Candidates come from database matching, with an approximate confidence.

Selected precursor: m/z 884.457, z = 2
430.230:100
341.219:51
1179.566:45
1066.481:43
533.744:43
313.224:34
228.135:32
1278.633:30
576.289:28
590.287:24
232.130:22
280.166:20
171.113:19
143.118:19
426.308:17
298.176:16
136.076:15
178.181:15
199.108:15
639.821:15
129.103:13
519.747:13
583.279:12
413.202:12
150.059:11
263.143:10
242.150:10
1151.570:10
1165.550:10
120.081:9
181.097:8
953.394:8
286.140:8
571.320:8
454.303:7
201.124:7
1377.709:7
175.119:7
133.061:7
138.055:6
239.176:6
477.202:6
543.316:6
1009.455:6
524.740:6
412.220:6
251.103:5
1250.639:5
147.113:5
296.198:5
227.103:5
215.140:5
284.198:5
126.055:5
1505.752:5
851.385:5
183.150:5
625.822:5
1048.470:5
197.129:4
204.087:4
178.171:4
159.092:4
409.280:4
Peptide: LPETGTHDSAGLVVAGLM
Conf.: fairly confident, 90%
PTMs: none
Share of listed intensity explained: 40%
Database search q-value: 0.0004
Cleavage: one end was not made by the enzyme
Residues the ladder does not order: L1-D8, S9-A10, A15-G16
Annotation: y(1) (150.059) | y(2) (263.143) | b(8) (851.385) | b(10) (1009.455) | b(11) (1066.481) | b(11)^2 (533.744) | b(12) (1179.566) | b(12)^2 (590.287) | b(13) (1278.633) | b(13)^2 (639.821) | b(14) (1377.709) | b(16) (1505.752) | b(11)-H2O (1048.470) | b(11)-H2O^2 (524.740) | a(2) (183.150) | a(12) (1151.570) | a(13) (1250.639) | internal VAG (228.135) | internal AGL (242.150) | internal AGLV (341.219)

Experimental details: Proteolysis: trypsin. Spectra were acquired by HCD fragmentation; the instrument was Orbitrap Fusion Lumos.